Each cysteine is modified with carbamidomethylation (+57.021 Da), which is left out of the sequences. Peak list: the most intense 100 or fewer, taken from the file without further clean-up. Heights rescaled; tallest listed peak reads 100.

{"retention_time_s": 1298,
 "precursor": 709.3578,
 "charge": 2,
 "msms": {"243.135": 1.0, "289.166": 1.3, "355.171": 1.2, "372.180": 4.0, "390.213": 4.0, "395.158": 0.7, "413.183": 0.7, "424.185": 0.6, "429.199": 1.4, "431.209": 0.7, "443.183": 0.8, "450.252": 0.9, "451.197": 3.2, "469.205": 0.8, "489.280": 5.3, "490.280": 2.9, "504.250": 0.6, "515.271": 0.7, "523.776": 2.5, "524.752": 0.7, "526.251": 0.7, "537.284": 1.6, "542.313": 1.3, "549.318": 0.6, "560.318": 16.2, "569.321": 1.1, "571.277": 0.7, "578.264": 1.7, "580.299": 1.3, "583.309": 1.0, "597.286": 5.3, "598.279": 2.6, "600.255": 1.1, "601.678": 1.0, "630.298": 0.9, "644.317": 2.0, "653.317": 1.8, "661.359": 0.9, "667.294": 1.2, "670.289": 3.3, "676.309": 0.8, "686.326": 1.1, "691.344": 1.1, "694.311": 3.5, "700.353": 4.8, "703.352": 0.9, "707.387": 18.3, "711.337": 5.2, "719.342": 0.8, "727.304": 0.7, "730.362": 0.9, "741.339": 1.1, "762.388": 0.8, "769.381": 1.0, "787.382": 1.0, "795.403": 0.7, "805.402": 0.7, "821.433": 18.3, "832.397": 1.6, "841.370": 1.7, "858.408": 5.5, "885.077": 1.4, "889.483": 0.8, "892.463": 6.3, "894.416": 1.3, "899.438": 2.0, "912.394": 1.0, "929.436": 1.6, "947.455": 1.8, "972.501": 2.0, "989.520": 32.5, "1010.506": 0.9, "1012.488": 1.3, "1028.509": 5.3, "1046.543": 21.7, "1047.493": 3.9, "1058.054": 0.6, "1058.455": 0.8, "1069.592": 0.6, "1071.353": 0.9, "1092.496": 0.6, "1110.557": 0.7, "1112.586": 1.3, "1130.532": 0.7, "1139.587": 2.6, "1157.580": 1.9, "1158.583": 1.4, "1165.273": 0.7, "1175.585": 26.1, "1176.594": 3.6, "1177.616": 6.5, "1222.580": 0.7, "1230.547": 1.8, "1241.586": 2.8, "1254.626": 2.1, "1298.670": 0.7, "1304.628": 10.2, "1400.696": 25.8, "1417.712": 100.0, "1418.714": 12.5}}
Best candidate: LEEGPANFAVTNR
Confidence: 0.99
Monoisotopic mass: 1416.6997 Da; Mass error: +0.9 ppm; Matched intensity: 75%; Cleavages seen: 11 of 12; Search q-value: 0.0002; Source protein: Pyruvate dehydrogenase E1 component subunit alpha (AM587_10014777, W2KJA7); Taxon: Phytophthora nicotianae; Order not shown by the fragments: N12-R13
Fragment ions: 243.135 (b2) | 289.166 (y2) | 372.180 (b3) | 390.213 (y3) | 429.199 (b4) | 489.280 (y4) | 490.280 (y4 13C) | 523.776 (y10++) | 526.251 (b5) | 542.313 (y5-H2O) | 560.318 (y5) | 597.286 (b6) | 694.311 (b7-NH3) | 700.353 (parent-H2O++) | 707.387 (y6) | 711.337 (b7) | 821.433 (y7) | 841.370 (b8-NH3) | 858.408 (b8) | 892.463 (y8) | 929.436 (b9) | 972.501 (y9-NH3) | 989.520 (y9) | 1010.506 (b10-H2O) | 1028.509 (b10) | 1046.543 (y10) | 1157.580 (y11-H2O) | 1158.583 (y11-H2O 13C) | 1175.585 (y11) | 1176.594 (y11 13C) | 1304.628 (y12) | 1417.712 (parent) | 1418.714 (parent 13C)

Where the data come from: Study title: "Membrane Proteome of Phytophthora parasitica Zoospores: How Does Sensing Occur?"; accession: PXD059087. Taxonomy: Phytophthora nicotianae. Sample details: material: zoospore flagella membrane fraction; time: zoospore stage; medium: V8 liquid medium, then 2% water agar for 7 days, zoospores released in water; extract: membrane-enriched (Mem-PER), SDS-PAGE gel band in-gel tryptic digest. Enzymatic digestion was performed using trypsin. The instrument was timsTOF Pro.